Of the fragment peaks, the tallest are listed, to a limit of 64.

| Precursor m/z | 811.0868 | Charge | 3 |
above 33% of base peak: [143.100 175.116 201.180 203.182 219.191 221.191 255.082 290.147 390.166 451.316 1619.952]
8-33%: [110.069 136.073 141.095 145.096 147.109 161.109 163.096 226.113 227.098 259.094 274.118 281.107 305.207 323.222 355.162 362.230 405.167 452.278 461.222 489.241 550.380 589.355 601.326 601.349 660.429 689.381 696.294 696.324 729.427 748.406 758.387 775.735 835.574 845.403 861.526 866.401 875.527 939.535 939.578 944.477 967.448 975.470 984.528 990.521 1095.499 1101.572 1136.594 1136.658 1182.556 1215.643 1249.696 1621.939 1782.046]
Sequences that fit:
1) (+304.21)-GINASQFNLSQTGIGSFN(+0.98)DR [0.98]
Chemical formula: C97[13C]7H163N30[15N]O36; Monoisotopic mass: 2430.2082 Da; Bonds covered: 11 of 19; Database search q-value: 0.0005; Order taken from the database: I2-N3, A4-N8, G13-I14, G15-F17
Peak annotations: y1 at 175.12 | y2 at 290.15 | b1 at 362.23 | y3 at 405.17 | b3 at 589.36 | y6 at 696.29 | y13-H2O^2 at 696.32 | b5-H2O at 729.43 | y8 at 866.40 | y9 at 967.45 | y10 at 1095.50 | b8 at 1136.59 | y11 at 1182.56 | b9 at 1249.70

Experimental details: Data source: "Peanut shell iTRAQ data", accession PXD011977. The specimen is from Arachis hypogaea. Sample conditions: run type: fraction series; material: shell; extract: high-pH reversed-phase peptide fraction; itraq channels: mixed treatment conditions. Proteins were cut into peptides with trypsin. Spectra were acquired on TripleTOF 5600.